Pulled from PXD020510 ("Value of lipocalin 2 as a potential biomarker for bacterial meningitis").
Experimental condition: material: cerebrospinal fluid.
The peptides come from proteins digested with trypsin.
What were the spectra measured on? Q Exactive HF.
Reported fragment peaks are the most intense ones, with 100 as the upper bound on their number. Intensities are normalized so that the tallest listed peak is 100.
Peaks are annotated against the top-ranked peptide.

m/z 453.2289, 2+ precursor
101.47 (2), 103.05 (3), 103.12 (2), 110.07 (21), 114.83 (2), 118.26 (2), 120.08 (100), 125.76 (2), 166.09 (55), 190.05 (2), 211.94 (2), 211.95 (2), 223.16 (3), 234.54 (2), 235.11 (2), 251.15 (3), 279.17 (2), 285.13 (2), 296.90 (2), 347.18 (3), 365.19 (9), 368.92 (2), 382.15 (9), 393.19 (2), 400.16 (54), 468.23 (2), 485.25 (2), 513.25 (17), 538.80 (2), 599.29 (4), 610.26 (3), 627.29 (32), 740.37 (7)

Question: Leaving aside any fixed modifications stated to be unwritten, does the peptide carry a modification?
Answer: No, none to report.

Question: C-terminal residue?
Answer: Phenylalanine, written F.

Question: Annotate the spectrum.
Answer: 166.09 y(1); 279.17 y(2); 400.16 b(3); 513.25 b(4); 627.29 b(5); 740.37 b(6); 382.15 b(3)-18; 610.26 b(5)-17; 235.11 a(2); 485.25 a(4); 599.29 a(5); 223.16 HI-28 internal; 251.15 HI internal; 285.13 FH internal; 365.19 HIN internal; 110.07 immonium H; 120.08 immonium F

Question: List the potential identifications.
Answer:
1. DFHINLF: very likely